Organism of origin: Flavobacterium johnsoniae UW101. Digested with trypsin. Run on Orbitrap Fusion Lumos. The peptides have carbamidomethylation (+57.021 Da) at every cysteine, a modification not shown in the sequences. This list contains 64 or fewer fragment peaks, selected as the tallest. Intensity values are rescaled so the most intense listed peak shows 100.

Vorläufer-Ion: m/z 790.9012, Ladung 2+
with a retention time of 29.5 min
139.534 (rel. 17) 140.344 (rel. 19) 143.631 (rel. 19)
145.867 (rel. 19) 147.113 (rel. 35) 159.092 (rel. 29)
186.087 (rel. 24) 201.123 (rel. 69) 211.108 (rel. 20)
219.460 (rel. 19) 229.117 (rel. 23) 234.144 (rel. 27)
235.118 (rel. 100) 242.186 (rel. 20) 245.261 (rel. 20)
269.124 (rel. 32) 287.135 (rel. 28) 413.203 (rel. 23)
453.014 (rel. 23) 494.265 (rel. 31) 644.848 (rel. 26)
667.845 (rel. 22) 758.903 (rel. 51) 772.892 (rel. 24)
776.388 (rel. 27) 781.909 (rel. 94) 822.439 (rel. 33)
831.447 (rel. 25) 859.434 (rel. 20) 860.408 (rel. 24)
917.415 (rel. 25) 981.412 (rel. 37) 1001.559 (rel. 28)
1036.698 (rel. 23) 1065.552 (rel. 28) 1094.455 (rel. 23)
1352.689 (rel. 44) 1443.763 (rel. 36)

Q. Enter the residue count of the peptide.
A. 13 amino acid residues.

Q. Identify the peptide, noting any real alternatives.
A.
1. EVTWDKTQVIM(ox)SK (0.99)

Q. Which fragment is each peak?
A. y1 147.113 | immonium W 159.092 | a2 201.123 | b2-H2O 211.108 | b2 229.117 | y2 234.144 | y4 494.265 | y11-H2O²⁺ 667.845 | parent-CH4SO²⁺ 758.903 | parent-H2O²⁺ 781.909 | y7 822.439 | b7 860.408 | y9-CH4SO 1001.559 | y9 1065.552 | y11 1352.689

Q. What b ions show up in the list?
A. b2 and b7.